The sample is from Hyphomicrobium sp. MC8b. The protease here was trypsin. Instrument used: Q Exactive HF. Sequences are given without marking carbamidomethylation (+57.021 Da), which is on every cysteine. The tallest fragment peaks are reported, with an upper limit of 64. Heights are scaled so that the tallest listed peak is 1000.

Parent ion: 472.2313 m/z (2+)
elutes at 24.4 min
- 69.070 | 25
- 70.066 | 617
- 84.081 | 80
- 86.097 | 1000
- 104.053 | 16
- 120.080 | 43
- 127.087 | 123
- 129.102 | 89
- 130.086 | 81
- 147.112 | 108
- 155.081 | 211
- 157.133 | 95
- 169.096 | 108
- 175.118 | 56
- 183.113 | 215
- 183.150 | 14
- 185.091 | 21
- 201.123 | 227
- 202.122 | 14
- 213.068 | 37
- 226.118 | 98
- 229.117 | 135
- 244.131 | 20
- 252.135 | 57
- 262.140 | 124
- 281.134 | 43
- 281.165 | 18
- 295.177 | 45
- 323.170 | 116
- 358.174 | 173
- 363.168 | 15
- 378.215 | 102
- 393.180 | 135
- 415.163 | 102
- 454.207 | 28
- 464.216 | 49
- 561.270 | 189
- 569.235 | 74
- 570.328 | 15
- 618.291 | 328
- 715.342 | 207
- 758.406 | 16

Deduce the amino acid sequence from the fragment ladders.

The 2+ precursor ion, m/z 472.2313, has neutral mass 942.448 Da.

y ladder, read from the C-terminal end, beginning with water plus a proton (19.018):
y1 147.112: +128.094 = K
y2 262.140: +115.028 = D
y3 393.180: +131.040 = M
y4 464.216: +71.036 = A
y5 561.270: +97.054 = P
y6 618.291: +57.021 = G
y7 715.342: +97.051 = P
Remaining mass between the last y ion and MH+: 228.11 = a gap that may be D + L/I, or E + V (this step gives no order)

From these steps alone: (228.11 Da)PGPAMDK.

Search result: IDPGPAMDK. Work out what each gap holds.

228.11 = ID (calculated 228.111)
Calculated mass 942.448 Da; observed 942.448 Da.

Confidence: 99%
Annotated peaks: y1 = 147.112 | y2 = 262.140 | y3 = 393.180 | y4 = 464.216 | y5 = 561.270 | y5++ = 281.134 | y6 = 618.291 | y7 = 715.342 | y7++ = 358.174 | b2 = 229.117 | y1-H2O = 129.102 | y1-NH3 = 130.086 | y2-H2O = 244.131 | a2 = 201.123 | internal-PG-CO = 127.087 | internal-PG = 155.081 | internal-PA = 169.096 | internal-GPA = 226.118 | internal-PGP = 252.135 | internal-PGPA = 323.170 | internal-PAMD = 415.163 | internal-PGPAM = 454.207 | internal-PGPAMD = 569.235 | immonium P = 70.066 | immonium K-NH3 = 84.081 | immonium L/I = 86.097 | immonium M = 104.053